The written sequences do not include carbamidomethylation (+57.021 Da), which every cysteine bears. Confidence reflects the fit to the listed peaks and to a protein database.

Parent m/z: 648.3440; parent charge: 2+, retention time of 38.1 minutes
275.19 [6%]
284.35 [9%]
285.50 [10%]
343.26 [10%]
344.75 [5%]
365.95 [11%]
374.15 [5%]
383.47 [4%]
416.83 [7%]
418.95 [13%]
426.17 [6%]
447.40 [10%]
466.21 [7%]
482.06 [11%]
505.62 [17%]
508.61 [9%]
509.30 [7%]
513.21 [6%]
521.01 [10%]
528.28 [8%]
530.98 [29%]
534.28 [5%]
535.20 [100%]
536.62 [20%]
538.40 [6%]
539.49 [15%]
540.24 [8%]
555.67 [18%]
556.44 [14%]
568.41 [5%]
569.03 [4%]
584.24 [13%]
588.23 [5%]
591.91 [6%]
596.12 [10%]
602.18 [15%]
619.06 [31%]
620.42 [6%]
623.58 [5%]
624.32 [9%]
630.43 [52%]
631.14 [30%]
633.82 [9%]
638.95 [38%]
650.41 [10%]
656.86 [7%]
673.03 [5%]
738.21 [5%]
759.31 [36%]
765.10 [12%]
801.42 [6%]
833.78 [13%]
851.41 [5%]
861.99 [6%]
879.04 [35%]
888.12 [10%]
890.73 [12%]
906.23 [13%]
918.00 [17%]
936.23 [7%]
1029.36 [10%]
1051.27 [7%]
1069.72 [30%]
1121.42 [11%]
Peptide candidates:
1) ILYFDLNGQGR (confidence 99%)
Mods: none
Elemental formula: C59H90N16O17
Calculated mass: 1294.6670 Da
Precursor mass error: +5.0 ppm
Bond coverage: 8 of 10
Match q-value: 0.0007
Protein: Pyruvate carboxylase (C8U37_10548, A0A2T5IMW3)
Observed mass: 1294.673 Da
Fragment assignments: {"509.30": "a4", "530.98": "y5", "535.20": "y9++", "591.91": "y10++", "638.95": "precursor-H2O++", "759.31": "y7", "765.10": "b6", "879.04": "b7", "906.23": "y8", "936.23": "b8", "1051.27": "y9-H2O", "1121.42": "b10"}

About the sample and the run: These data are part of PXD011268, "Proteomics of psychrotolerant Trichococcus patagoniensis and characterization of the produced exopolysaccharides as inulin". Derived from Trichococcus patagoniensis. Enzymatic digestion was performed using trypsin. Measured on LTQ Orbitrap (CID). MS2 resolution: low (0.5 m/z tolerance).